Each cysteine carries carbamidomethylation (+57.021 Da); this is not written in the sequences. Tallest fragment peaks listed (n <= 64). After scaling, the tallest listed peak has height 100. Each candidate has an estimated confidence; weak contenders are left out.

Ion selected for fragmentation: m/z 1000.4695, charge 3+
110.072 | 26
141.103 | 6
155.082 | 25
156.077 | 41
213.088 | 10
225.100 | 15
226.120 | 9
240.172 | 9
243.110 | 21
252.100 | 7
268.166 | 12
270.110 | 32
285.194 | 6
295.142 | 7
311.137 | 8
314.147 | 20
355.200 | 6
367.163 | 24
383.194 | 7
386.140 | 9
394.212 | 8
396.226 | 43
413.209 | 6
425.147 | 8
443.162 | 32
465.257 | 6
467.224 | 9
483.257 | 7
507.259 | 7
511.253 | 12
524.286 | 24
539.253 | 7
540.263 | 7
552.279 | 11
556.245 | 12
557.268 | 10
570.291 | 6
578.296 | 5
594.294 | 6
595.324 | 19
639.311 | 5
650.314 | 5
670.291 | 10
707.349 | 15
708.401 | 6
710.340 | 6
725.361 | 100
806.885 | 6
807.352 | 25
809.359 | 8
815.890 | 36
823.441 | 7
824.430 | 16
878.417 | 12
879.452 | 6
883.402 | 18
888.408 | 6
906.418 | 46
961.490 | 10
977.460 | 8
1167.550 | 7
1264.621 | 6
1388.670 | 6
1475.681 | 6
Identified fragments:
156.077  y1 +H
243.110  y2 +S
314.147  y3 +A
557.268  y6 +GSV
725.361  y8 +PA
824.430  y9 +V
961.490  y10 +H
1264.621  y13 +TAM
815.890  y17 2+
386.140  b3 +[Acetyl]-MDP
443.162  b4 +G
556.245  b5 +L
883.402  b8 +QQA
1167.550  b11 +LNG
225.100  y2-H2O
707.349  y8-H2O
806.885  y17-H2O 2+
425.147  b4-H2O
155.082  internal-PG
213.088  internal-DP
226.120  internal-PAG
268.166  internal-PGL
270.110  internal-DPG
367.163  internal-PPGD
383.194  internal-DPGL
396.226  internal-PGLQ
483.257  internal-PAGSVA
524.286  internal-PGLQQ
595.324  internal-PGLQQA
110.072  imm(H)
Rank 1: [Acetyl]-MDPGLQQALNGMAPPGDTAMHVPAGSVASH (confidence 0.99)
Modifications: acetylation on the N-terminus; Chemical formula: C126H199N37O42S3; Calculated mass: 2998.3735 Da; Error: +4.4 ppm; Species: Homo sapiens; Observed mass: 2998.387 Da; Order taken from the database: M1-P3, Q6-A8, L9-G11, M12-A13, P14-D17, T18-M20, P23-A24, G25-V27

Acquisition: The sample comes from Homo sapiens. The peptide ions were fragmented by HCD.